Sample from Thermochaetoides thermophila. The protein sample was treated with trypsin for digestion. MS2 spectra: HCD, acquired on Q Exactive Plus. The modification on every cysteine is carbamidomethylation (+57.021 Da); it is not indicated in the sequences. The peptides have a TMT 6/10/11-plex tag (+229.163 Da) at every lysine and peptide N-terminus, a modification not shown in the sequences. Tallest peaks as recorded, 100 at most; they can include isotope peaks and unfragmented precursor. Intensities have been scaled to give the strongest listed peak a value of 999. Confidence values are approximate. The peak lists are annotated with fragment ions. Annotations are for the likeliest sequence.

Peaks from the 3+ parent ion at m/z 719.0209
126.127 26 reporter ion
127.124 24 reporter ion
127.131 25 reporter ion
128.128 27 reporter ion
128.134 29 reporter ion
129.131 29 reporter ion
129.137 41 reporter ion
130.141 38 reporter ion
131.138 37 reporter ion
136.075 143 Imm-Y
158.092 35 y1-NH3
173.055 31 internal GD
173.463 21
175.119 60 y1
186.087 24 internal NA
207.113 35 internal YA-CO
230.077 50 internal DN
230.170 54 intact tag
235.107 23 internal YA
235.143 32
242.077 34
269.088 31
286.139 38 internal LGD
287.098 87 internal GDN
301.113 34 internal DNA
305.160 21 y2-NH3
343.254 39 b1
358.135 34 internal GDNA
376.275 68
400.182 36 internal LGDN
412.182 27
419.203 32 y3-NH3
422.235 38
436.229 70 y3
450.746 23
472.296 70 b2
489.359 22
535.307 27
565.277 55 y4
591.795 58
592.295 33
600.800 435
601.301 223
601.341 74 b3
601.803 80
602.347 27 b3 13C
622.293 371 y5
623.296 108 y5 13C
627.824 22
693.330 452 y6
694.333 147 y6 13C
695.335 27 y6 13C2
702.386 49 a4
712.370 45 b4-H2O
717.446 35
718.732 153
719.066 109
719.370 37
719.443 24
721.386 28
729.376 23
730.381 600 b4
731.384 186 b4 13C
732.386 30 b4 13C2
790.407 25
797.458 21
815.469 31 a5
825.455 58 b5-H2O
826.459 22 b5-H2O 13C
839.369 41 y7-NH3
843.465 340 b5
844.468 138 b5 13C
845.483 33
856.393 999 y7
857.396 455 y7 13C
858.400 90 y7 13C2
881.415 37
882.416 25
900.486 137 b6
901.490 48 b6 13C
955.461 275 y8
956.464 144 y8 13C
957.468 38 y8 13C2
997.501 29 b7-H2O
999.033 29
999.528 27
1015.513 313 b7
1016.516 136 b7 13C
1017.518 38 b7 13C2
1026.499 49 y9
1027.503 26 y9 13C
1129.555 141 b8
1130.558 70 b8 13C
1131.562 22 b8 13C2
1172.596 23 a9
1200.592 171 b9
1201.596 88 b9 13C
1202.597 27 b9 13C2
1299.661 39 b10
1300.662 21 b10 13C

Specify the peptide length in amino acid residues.
17 residues in total.

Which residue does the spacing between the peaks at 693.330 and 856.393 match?
Subtraction gives 163.063, which matches the residue mass of tyrosine (Y) (163.063).

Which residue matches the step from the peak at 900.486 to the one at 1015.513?
For a gap of 115.027, the match is aspartate (D), with residue mass 115.027.

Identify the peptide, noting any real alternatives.
- IEEELGDNAVYAGENFR, very high